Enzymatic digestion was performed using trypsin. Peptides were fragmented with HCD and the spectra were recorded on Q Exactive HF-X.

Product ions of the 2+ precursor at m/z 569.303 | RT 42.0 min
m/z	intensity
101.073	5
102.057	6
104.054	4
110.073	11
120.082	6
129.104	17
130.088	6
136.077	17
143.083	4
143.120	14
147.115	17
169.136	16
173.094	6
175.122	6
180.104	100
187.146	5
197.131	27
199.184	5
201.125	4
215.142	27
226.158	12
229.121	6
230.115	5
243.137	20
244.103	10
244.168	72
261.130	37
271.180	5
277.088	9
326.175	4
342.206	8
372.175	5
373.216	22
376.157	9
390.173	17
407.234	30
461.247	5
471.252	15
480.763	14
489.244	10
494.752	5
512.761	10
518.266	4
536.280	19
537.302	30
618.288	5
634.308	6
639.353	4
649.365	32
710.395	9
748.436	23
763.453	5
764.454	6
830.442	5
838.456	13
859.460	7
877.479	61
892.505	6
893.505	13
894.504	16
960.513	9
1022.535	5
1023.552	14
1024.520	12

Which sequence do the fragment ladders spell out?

For precursor m/z 569.303 and charge 2+: neutral mass 1136.591 Da.

Here is the y series, read from the C-terminus and starting from water plus a proton (19.018):
y1 147.115: +128.097 = K
y2 244.168: +97.053 = P
y3 407.234: +163.066 = Y
y4 536.280: +129.046 = E
y5 649.365: +113.085 = L/I
y6 748.436: +99.071 = V
y7 877.479: +129.043 = E
y8 1024.520: +147.041 = M(+15.99)
Delta (MH+ - last y): 113.08 = L/I

With a proton (1.007) as the starting point, the b ladder from the N-terminus reads:
b2 261.130: +260.123 = possibly L/I + M(+15.99), or P + Y
b3 390.173: +129.043 = E
b4 489.244: +99.071 = V

LM[Oxidation]EVIEYPK, calculated mass 1136.579 Da, is the peptide that was matched. Note that the steps do not separate L from I.

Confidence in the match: 0.99
Identified fragments: 102.057 (imm. E); 104.054 (imm. M); 129.104 (y1-H2O); 130.088 (y1-NH3); 136.077 (imm. Y); 147.115 (y1); 197.131 (b2-CH4SO); 201.125 (internal EV-CO); 215.142 (internal IE-CO); 226.158 (y2-H2O); 229.121 (internal EV); 243.137 (internal IE); 244.168 (y2); 261.130 (b2); 277.088 (internal M[Oxidation]E); 326.175 (b3-CH4SO); 342.206 (internal EVI); 376.157 (internal M[Oxidation]EV); 390.173 (b3); 407.234 (y3); 461.247 (a4); 471.252 (internal EVIE); 480.763 (y8-CH4SO²⁺); 489.244 (b4); 512.761 (y8²⁺); 518.266 (y4-H2O); 536.280 (y4); 537.302 (prec-CH4SO²⁺); 649.365 (y5); 748.436 (y6); 830.442 (b7-CH4SO); 859.460 (y7-H2O); 877.479 (y7); 960.513 (y8-CH4SO); 1024.520 (y8)